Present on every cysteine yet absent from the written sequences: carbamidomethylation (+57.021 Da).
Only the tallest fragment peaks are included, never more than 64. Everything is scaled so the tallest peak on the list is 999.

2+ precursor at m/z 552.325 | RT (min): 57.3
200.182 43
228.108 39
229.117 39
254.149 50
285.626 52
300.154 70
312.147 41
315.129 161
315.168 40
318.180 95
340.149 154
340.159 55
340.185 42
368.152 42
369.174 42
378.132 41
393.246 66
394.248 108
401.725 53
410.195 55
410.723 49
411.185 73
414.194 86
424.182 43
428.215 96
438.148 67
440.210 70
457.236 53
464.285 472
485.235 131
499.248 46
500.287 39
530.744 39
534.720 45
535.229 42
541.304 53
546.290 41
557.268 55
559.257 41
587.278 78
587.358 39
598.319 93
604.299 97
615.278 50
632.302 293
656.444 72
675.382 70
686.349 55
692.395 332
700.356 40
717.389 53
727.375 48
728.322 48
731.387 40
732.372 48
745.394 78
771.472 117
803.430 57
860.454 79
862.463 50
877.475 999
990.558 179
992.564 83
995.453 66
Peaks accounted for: 393.246 y3; 464.285 y4; 692.395 y6; 877.475 y8; 990.558 y9; 803.430 y7-17; 401.725 y7-18(2+); 860.454 y8-17; 229.117 internal EV; 300.154 internal EVA; 315.129 internal GQE; 318.180 internal VAF; 414.194 internal GQEV; 428.215 internal LGQE
Suggested sequence: LLGQEVAFVK, firm
Modified residues: none
Calculated mass: 1102.6386 Da
Explained intensity: 46%
Bonds covered: 5 of 9
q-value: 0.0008
Precursor neutral mass: 1102.635 Da
Order taken from the database: G3-Q4, E5-V6, F8-K10

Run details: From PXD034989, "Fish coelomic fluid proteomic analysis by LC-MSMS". Proteins were proteolysed with trypsin. The measurements were made on timsTOF Pro.